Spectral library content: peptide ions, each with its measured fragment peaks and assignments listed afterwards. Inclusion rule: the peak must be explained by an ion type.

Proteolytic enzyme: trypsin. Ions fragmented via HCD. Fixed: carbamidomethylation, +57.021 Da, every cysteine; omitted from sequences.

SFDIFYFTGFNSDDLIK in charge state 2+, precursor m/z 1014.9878
207.113 / 24 (a2)
235.109 / 29 (b2)
350.135 / 100 (b3)
804.409 / 11 (y7)
951.468 / 9 (y8)
1008.492 / 24 (y9)
1109.542 / 30 (y10)
1256.612 / 29 (y11)
1419.684 / 23 (y12)
1420.693 / 24 (y12 13C)
1566.733 / 15 (y13)
1567.746 / 18 (y13 13C)
P(correct): 99%

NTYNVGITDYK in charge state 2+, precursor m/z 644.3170
136.076 / 86 (Imm-Y)
147.113 / 30 (y1)
188.103 / 54 (a2)
198.088 / 29 (b2-18)
215.141 / 14 (internal-IT)
216.098 / 58 (b2)
278.114 / 18 (internal-YN)
292.164 / 11 (y2-18)
310.178 / 54 (y2)
361.150 / 14 (b3-18)
425.201 / 22 (y3)
476.177 / 13 (b4-17)
526.253 / 41 (y4)
592.275 / 15 (b5)
639.331 / 12 (y5)
696.361 / 100 (y6)
795.430 / 34 (y7)
909.467 / 52 (y8)
1072.541 / 43 (y9)
P(correct): 99%

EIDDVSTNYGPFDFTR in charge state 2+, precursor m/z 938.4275
175.119 / 11 (y1)
215.139 / 46 (a2)
225.124 / 13 (b2-18)
229.119 / 5 (internal-ID)
231.061 / 17 (internal-DD)
243.135 / 11 (b2)
276.168 / 6 (y2)
302.137 / 6 (internal-DVS)
330.130 / 11 (internal-DDV)
340.152 / 14 (b3-18)
344.147 / 7 (internal-IDD)
423.242 / 23 (y3)
455.177 / 32 (b4-18)
473.188 / 20 (b4)
538.264 / 7 (y4)
782.379 / 25 (y6)
839.406 / 68 (y7)
1002.475 / 36 (y8)
1116.514 / 31 (y9)
1200.539 / 6 (y10-17)
1217.564 / 35 (y10)
1287.579 / 12 (y11-17)
1304.592 / 100 (y11)
1403.656 / 13 (y12)
1518.674 / 9 (y13)
1633.714 / 14 (y14)
P(correct): 99%